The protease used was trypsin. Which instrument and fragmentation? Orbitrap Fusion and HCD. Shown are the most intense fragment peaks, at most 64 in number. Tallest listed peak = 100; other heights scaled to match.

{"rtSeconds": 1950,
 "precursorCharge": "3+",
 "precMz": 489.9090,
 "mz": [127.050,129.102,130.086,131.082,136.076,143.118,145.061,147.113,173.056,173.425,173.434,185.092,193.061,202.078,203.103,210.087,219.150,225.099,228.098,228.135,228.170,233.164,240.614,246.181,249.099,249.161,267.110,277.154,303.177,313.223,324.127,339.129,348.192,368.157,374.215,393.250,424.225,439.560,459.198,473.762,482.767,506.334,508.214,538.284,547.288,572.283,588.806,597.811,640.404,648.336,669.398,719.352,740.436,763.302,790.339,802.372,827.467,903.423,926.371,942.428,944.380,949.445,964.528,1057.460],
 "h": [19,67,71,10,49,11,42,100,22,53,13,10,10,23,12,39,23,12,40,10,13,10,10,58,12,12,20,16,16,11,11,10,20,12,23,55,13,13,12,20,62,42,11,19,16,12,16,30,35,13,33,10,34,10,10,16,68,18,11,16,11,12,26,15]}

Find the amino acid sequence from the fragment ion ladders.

The 3+ precursor ion, m/z 489.9090, has neutral mass 1466.705 Da.

y series, read from the C-terminus, starting from water plus a proton (19.018):
y1 147.113: +128.095 = K
y2 246.181: +99.068 = V
y3 393.250: +147.069 = F
y4 506.334: +113.084 = L/I
y5 669.398: +163.064 = Y
y6 740.436: +71.038 = A
y7 827.467: +87.031 = S
y8 964.528: +137.061 = H
Difference between MH+ and the last y ion: 503.18 = a gap, left open

Result: [503.18 Da]HSAYLFVK, incomplete where a mass is shown. L stands for leucine or isoleucine, which have the same mass.

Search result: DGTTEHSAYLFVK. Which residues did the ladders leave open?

The gap of 503.18 is DGTTE, calculated 503.186.
Total: 1466.704 Da calculated, 1466.705 Da from the precursor.

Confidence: firm
Fragment assignments: y(1) = 147.113; y(1)-NH3 = 130.086; y(7) = 827.467; y(1)-H2O = 129.102; y(8) 2+ = 482.767; y(2) = 246.181; y(3) = 393.250; imm(Y) = 136.076; a(2) = 145.061; y(4) = 506.334; y(6) = 740.436; y(5) = 669.398; y(10) 2+ = 597.811; y(8) = 964.528; b(2) = 173.056; EH internal = 267.110; y(8)-H2O 2+ = 473.762; AYL internal = 348.192; y(9)-H2O 2+ = 538.284; YL internal = 277.154; y(10)-H2O 2+ = 588.806; y(9) 2+ = 547.288; b(10)-H2O = 1057.460; YLF internal = 424.225; y(2)-H2O = 228.170; y(11) 2+ = 648.336; EH-H2O internal = 249.099; YL-CO internal = 249.161; HS internal = 225.099; TEH internal = 368.157; TT internal = 203.103; HSAY internal = 459.198; b(9)-H2O = 944.380; TT-H2O internal = 185.092